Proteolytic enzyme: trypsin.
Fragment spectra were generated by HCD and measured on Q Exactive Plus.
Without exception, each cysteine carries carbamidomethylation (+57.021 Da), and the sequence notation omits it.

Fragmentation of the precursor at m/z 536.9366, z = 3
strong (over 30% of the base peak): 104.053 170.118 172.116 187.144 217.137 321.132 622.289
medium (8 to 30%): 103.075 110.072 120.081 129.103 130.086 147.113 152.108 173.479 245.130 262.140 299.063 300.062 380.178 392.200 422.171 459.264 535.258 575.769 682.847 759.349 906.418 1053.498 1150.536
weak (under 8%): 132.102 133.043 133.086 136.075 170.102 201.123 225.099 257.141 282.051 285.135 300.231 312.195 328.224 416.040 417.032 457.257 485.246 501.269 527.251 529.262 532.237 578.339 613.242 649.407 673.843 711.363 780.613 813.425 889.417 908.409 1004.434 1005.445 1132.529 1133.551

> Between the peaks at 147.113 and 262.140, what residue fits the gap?
A residue mass of 115.027, that of aspartate (D), matches the observed gap of 115.027.

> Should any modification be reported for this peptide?
Yes, the peptide bears hydroxyisobutyrylation on K3.

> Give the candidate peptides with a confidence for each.
MIK[+86.0368]PFFHSLCDK
Estimated confidence: very likely, 90%

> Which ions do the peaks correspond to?
Imm-M (104.053) | Imm-H (110.072) | Imm-F (120.081) | y1-H2O (129.103) | y1-NH3 (130.086) | Imm-C(cam) (133.043) | y1 (147.113) | internal SL (201.123) | a2 (217.137) | internal HS (225.099) | b2 (245.130) | internal FH-CO (257.141) | y2 (262.140) | internal FH (285.135) | internal IK[+86.0368]-CO (300.231) | internal K[+86.0368]P (312.195) | internal IK[+86.0368] (328.224) | y6 2+ (380.178) | internal PFF (392.200) | y3 (422.171) | b3 (459.264) | b7-H2O 2+ (485.246) | y8 2+ (527.251) | b8-NH3 2+ (529.262) | y4 (535.258) | y9 2+ (575.769) | y5 (622.289) | y10-H2O 2+ (673.843) | y10 2+ (682.847) | y6 (759.349) | y7 (906.418) | y8 (1053.498) | y9-H2O (1132.529) | y9 (1150.536)